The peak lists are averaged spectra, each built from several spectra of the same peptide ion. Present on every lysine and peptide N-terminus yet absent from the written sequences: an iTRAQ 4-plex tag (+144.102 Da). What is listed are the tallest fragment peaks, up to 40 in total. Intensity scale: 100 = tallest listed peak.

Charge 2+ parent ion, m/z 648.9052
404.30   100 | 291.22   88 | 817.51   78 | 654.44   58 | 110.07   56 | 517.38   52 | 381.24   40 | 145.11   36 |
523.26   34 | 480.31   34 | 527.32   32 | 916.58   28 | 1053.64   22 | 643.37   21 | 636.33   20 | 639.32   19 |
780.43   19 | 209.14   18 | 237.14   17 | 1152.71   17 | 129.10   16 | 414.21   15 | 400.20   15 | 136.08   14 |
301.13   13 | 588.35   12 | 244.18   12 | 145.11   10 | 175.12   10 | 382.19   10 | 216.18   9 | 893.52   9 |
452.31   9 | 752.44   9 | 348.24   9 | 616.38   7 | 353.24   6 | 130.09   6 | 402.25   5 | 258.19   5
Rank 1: VHVYHILK
Estimated probability: 99%
PTMs: only the fixed ones; Monoisotopic mass: 1295.7958 Da; Explained intensity: 82%
Interpreted peaks: y1 at 291.22, y2 at 404.30, y3 at 517.38, y4 at 654.44, y5 at 817.51, y6 at 916.58, y7 at 1053.64, y7++ at 527.32, b1 at 244.18, b2 at 381.24, b3 at 480.31, b4 at 643.37, b5 at 780.43, b6 at 893.52, a1 at 216.18, a2 at 353.24, a3 at 452.31, a5 at 752.44, int(HV-CO) at 209.14, int(HV) at 237.14, int(YH) at 301.13, int(HVY) at 400.20, int(YHI) at 414.21, immonium H at 110.07, immonium Y at 136.08, cleaved tag at 145.11

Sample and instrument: Species of origin: Plasmodium falciparum. MS/MS fragmentation: HCD.